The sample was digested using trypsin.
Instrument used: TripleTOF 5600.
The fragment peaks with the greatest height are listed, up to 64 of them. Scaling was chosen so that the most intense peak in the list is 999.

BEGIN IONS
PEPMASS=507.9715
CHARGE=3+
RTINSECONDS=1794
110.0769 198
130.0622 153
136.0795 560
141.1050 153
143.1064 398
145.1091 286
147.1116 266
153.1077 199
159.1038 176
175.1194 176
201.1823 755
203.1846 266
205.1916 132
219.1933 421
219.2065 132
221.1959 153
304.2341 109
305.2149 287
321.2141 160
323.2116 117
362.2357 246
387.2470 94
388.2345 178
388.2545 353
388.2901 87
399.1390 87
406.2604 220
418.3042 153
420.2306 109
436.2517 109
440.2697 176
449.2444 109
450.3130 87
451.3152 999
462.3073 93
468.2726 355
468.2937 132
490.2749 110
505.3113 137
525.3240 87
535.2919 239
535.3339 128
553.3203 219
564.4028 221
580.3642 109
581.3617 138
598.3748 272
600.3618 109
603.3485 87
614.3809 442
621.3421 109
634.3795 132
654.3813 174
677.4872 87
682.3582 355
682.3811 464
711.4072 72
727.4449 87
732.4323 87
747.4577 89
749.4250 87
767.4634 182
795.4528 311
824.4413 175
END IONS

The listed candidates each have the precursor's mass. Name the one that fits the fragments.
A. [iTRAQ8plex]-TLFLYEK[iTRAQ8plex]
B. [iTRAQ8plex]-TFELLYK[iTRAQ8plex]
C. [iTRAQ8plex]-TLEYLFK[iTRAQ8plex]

Candidate B.

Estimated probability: 98%
Ions assigned: 451.3152 = y1, 614.3809 = y2, 406.2604 = b1, 553.3203 = b2, 682.3811 = b3, 795.4528 = b4, 525.3240 = a2, 654.3813 = a3, 767.4634 = a4